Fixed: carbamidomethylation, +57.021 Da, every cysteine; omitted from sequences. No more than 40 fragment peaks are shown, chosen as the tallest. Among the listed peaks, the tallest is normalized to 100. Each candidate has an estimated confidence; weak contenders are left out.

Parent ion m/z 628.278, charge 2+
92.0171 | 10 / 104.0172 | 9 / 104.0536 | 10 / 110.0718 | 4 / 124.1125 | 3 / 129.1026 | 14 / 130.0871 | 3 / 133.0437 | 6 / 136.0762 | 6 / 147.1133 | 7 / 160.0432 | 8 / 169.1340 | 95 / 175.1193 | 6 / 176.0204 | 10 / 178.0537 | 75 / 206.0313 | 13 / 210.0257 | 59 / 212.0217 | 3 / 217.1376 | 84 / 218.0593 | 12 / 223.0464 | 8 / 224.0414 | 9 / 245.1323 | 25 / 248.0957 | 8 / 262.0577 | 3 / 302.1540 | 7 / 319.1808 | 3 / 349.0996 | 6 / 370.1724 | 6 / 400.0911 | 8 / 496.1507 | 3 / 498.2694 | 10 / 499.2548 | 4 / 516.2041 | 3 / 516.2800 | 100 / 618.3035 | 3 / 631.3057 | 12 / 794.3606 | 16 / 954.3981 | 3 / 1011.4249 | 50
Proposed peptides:
* LMGCYDPGSQK, 0.99
Elemental formula: C52H82N14O18S2 | Monoisotopic mass: 1254.5373 Da | Share of listed intensity explained: 53% | Backbone bonds with an ion: 6 of 10 | From protein: DNA ligase 3 (LIG3, P49916) | Organism: Homo sapiens | Measured neutral mass: 1254.541 Da
Identified fragments: 104.0536 = M immonium; 129.1026 = y(1)-H2O; 130.0871 = y(1)-NH3; 133.0437 = C(cam) immonium; 136.0762 = Y immonium; 147.1133 = y(1); 217.1376 = a(2); 218.0593 = int(GC); 245.1323 = b(2); 302.1540 = b(3); 349.0996 = int(MGC); 370.1724 = int(PGSQ); 496.1507 = int(GCYD); 498.2694 = y(5)-H2O; 499.2548 = y(5)-NH3; 516.2800 = y(5); 631.3057 = y(6); 794.3606 = y(7); 954.3981 = y(8); 1011.4249 = y(9)

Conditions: In terms of species, the sample is from Homo sapiens. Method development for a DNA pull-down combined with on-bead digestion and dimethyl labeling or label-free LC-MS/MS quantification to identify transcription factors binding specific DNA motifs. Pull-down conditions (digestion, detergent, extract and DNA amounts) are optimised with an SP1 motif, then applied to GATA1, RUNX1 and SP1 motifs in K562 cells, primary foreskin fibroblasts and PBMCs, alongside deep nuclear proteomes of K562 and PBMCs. The sample: treatment: SP1 motif DNA; method: label-free; reduction/alkylation: DTT and iodoacetamide. The peptide ions were fragmented by HCD.